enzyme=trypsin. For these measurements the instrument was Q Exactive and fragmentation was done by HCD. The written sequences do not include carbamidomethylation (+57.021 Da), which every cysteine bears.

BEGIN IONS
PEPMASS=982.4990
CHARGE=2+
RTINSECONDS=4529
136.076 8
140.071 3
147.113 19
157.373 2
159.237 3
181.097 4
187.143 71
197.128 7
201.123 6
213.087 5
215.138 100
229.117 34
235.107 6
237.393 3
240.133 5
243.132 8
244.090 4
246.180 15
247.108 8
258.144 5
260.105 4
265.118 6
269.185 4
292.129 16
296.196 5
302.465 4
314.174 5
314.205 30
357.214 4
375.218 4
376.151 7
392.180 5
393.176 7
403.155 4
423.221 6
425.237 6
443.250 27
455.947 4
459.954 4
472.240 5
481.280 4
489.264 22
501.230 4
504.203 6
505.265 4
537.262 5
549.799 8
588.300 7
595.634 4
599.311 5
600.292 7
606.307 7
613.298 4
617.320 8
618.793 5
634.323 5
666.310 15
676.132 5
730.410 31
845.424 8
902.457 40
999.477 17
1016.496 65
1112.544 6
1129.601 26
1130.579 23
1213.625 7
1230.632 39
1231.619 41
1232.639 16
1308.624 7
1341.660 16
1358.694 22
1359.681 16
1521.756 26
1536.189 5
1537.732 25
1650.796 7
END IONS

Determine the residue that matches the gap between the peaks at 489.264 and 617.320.
The gap is 128.056, which matches glutamine (Q), residue mass 128.059.

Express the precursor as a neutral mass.
1962.983 Da, where the mass equals 2 times (m/z − 1.00728).

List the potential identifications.
TLVEYQTLNGDLQNEVK [0.99]

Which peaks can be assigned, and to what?
136.08  immonium Y
147.11  y1
187.14  a2
197.13  b2-H2O
201.12  int VE-CO
215.14  b2
229.12  int VE
246.18  y2
292.13  int YQ
296.20  b3-H2O
314.21  b3
357.21  y3-H2O
375.22  y3
392.18  int VEY
393.18  int YQT
425.24  b4-H2O
443.25  b4
472.24  y4-NH3
489.26  y4
505.27  int LVEY
588.30  b5-H2O
599.31  y5-H2O
600.29  y5-NH3
606.31  b5
617.32  y5
730.41  y6
845.42  y7
902.46  y8
999.48  y9-NH3
1016.50  y9
1112.54  y10-NH3
1129.60  y10
1213.63  y11-NH3
1230.63  y11
1341.66  y12-NH3
1358.69  y12
1521.76  y13
1650.80  y14